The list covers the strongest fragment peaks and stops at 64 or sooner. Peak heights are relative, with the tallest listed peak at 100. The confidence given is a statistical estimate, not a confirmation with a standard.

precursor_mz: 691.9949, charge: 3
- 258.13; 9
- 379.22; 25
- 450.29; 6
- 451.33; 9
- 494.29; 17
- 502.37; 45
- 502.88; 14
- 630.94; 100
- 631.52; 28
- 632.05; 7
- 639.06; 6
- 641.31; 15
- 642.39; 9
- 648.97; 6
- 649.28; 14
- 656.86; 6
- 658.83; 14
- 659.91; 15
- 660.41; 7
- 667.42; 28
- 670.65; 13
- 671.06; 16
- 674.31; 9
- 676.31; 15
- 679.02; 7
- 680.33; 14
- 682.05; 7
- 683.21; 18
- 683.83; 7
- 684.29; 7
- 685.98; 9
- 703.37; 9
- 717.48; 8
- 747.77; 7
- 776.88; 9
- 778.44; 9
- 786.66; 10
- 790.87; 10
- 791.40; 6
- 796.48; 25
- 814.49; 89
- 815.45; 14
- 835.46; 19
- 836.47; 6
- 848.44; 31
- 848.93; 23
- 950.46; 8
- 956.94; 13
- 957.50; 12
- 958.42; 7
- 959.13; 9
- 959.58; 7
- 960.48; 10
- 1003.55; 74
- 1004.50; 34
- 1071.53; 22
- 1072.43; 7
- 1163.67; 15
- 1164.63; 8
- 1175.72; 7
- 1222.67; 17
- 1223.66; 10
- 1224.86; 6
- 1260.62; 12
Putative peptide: (+304.21)-STSSFPC(+57.02)PAGHFN(+0.98)GFR 99%
Formula: C86[13C]7H133N23[15N]2O27S; Calculated monoisotopic mass: 2072.9699 Da; Bond coverage: 11 of 15; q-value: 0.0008; Species: Homo sapiens; Measured neutral mass: 2072.963 Da; Order not fixed by the main ion series: S1-S3, P8-A9, G14-F15
Assignments: 379.22 (y3), 494.29 (y4), 641.31 (y5), 778.44 (y6), 835.46 (y7), 1003.55 (y9), 502.37 (y9++), 1163.67 (y10), 1260.62 (y11), 630.94 (y11++), 747.77 (y13++), 667.42 (b4), 814.49 (b5), 1071.53 (b7), 648.97 (b10++), 717.48 (b11++), 790.87 (b12++), 848.44 (b13++), 950.46 (b15++), 796.48 (b5-H2O), 815.45 (b5 isotope), 836.47 (y7 isotope), 1004.50 (y9 isotope), 1072.43 (b7 isotope), 1164.63 (y10 isotope)

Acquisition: The sample derives from Homo sapiens. Recorded for this sample: material: cultured cells; extract: OOPS interface (RNA-bound proteins); mixed conditions: mesothelioma patient-derived cell lines 7T, 8T, 13T and healthy primary control cells. Digestion protease: trypsin. Mass spectrometer Orbitrap Fusion Lumos, fragmentation CID. MS2 resolution: low (0.5 m/z tolerance).